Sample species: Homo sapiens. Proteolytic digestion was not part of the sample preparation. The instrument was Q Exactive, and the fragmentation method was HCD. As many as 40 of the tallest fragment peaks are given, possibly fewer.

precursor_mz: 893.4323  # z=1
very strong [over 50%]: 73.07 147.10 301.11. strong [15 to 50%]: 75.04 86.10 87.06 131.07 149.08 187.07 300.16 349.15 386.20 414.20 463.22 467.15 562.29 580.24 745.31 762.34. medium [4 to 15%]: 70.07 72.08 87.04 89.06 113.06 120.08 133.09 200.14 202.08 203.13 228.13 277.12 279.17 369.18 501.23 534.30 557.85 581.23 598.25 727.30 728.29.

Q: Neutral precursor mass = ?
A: 892.425 Da. Working: subtract the proton mass 1.00728 from the m/z, then multiply by 1.

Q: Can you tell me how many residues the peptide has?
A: Length: 8 residues.

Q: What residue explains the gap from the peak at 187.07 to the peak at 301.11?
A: The residue matching the gap of 114.04 is asparagine (N), residue mass 114.04.

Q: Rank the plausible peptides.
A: GENISNFL, very likely

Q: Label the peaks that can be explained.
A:
ion	m/z
immonium L/I	86.10
immonium N	87.06
immonium F	120.08
b2	187.07
y2	279.17
b3	301.11
SNF internal	349.15
a4	386.20
b4	414.20
y4-NH3	463.22
b5	501.23
b6-NH3	598.25
b7-NH3	745.31
b7	762.34

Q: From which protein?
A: Apolipoprotein L1 (APOL1, O14791), residues 259 to 266.

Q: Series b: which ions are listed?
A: b2, b3, b4, b5 and b7.

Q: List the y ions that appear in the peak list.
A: y2.